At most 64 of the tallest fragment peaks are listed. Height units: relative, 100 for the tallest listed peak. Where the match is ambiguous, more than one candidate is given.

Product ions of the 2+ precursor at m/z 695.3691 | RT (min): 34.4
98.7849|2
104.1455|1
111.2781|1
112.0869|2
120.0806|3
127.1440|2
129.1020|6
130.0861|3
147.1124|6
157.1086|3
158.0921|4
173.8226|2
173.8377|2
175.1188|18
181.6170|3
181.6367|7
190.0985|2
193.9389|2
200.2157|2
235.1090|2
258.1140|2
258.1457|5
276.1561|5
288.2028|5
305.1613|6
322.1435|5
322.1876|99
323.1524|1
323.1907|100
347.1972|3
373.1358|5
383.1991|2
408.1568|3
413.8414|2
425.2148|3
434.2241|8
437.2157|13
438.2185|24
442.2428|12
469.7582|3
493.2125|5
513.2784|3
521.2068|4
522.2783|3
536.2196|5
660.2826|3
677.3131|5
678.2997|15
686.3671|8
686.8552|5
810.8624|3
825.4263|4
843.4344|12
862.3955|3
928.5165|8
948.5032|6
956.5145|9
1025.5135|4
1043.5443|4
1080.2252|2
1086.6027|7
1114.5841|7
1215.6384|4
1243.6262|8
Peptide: RAVDLSGGSISAEK (90%)
Precursor error: -1.7 ppm
Explained intensity: 26%
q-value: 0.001
Residues whose order the peaks leave open: R1-D4, L5-S9
Ions assigned: 147.1124 is y1, 276.1561 is y2, 347.1972 is y3, 434.2241 is y4, 948.5032 is y10, 442.2428 is b4, 843.4344 is b9, 956.5145 is b10, 1043.5443 is b11, 522.2783 is b11++, 1114.5841 is b12, 1243.6262 is b13, 129.1020 is y1-H2O, 130.0861 is y1-NH3, 258.1457 is y2-H2O, 1215.6384 is y13-H2O, 425.2148 is b4-NH3, 825.4263 is b9-H2O, 469.7582 is b10-H2O++, 513.2784 is b11-H2O++, 928.5165 is a10, 686.3671 is p-H2O++, 686.8552 is p-NH3++, 112.0869 is immonium R-NH3

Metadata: Species sampled: Arabidopsis thaliana. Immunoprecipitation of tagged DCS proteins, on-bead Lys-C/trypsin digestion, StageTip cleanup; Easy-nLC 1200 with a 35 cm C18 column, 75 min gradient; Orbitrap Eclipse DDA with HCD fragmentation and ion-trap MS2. Experimental condition: genotype: DCS2 overexpression (YFP tag); treatment: immunoprecipitation bait DCS2 (YFP tag). Protein digestion was performed with trypsin. Precursor fragmentation: HCD.